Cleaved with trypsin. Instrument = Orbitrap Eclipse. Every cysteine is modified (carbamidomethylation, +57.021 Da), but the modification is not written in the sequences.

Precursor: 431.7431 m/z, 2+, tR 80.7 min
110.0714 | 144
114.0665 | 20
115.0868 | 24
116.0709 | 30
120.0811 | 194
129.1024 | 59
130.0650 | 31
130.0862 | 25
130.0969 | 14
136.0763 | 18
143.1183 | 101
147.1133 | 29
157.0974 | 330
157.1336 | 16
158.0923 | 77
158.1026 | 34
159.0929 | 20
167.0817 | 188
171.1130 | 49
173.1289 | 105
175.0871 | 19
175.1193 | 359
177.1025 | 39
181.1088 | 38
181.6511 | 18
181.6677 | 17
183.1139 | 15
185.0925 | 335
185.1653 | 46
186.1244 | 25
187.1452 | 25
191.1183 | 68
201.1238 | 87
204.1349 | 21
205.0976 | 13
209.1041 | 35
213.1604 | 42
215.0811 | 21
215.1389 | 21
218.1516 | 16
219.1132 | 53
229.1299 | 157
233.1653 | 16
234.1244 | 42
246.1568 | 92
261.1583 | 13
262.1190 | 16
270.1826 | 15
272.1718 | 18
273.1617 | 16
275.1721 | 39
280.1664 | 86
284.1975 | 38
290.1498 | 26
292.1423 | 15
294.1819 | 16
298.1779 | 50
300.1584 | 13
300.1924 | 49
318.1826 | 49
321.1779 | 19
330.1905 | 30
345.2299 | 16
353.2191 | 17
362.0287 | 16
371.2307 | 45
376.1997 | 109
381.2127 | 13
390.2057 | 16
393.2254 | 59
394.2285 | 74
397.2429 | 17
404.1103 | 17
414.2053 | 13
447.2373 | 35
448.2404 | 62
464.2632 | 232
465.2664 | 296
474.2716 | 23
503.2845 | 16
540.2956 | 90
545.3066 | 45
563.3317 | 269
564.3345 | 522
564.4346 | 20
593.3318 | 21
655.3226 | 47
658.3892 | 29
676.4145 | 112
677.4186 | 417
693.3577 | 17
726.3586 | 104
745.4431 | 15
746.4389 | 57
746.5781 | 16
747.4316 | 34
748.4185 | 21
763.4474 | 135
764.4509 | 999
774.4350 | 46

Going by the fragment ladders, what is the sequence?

The precursor, m/z 431.7431 with charge state 2+, has neutral mass 861.472 Da.

y series, read from the C-terminus, beginning at water plus a proton (19.018):
y1 175.1193: +156.1015 = R
y2 246.1568: +71.0375 = A
y3 345.2299: +99.0731 = V
y4 474.2716: +129.0417 = E
y5 545.3066: +71.0350 = A
y6 658.3892: +113.0826 = L/I
From the final y ion to the whole peptide (MH+): 204.09 = possibly F + G

From a start of one proton (1.007), the b ions read from the N-terminal end:
b2 205.0976: +204.0903 = possibly F + G
b3 318.1826: +113.0850 = L/I

Result: [204.0903 Da]LAEVAR, incomplete where a mass is shown. L = Leu or Ile.

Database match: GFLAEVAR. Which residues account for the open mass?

204.0903 = GF (calculated 204.090)
The peptide's calculated mass is 861.471 Da.

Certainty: 99%
Peak assignments: 120.0811: imm. F | 158.0923: y1-NH3 | 175.1193: y1 | 177.1025: a2 | 205.0976: b2 | 229.1299: y2-NH3 | 246.1568: y2 | 318.1826: b3 | 345.2299: y3 | 394.2285: y7-H2O^2 | 474.2716: y4 | 545.3066: y5 | 658.3892: y6
Likely co-fragmented peptide: HADFFAR, 2+, precursor 432.21. Ions: 209.1041: b2 | 393.2254: y3 | 540.2956: y4 | 655.3226: y5 | 726.3586: y6